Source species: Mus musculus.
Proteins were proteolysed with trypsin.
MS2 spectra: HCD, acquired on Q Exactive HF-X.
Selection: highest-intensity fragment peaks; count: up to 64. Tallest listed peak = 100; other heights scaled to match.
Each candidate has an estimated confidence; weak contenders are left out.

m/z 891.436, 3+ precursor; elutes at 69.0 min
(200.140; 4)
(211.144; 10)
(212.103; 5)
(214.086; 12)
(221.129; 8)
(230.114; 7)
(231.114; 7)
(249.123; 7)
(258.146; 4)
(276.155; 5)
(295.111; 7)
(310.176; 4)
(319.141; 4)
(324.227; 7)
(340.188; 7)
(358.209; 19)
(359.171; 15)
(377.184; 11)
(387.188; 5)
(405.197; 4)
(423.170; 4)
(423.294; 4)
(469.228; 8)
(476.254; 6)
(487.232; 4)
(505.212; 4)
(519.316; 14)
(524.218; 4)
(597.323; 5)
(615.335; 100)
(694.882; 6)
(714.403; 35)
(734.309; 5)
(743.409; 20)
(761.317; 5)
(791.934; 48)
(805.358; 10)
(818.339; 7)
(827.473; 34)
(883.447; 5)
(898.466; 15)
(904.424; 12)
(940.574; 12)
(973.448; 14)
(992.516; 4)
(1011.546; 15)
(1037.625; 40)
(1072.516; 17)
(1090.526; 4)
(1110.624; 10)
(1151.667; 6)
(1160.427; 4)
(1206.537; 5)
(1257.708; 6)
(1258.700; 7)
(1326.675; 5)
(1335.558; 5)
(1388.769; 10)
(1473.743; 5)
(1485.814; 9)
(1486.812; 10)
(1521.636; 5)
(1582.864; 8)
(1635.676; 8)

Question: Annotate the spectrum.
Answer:
ion	m/z
y2 +EK	276.16
y3 +E	405.20
y5 +PL	615.34
y6 +V	714.40
y8 +LL	940.57
y9 +P	1037.63
y9^2+	519.32
y10 +N	1151.67
b2 +FT	249.12
b3 +Q	377.18
b4 +V	476.25
b10	1206.54
b11 +E	1335.56
b13 +GE	1521.64
b13^2+	761.32
b14 +N	1635.68
b14^2+	818.34
y2-H2O	258.15
y3-H2O	387.19
y5-H2O	597.32
y19-NH3^2+	1090.53
b2-H2O	231.11
b3-H2O	359.17
a2	221.13
PL internal	211.14
NP internal	212.10
TQ internal	230.11
PLL internal	324.23
PLE internal	340.19
PLLV internal	423.29
PLEE internal	469.23

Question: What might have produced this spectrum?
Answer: {"FTQVDDNKEEEGENPLLVPLEEK": "almost certain"}

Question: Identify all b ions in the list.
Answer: b2, b3, b4, b10, b11, b13 and b14.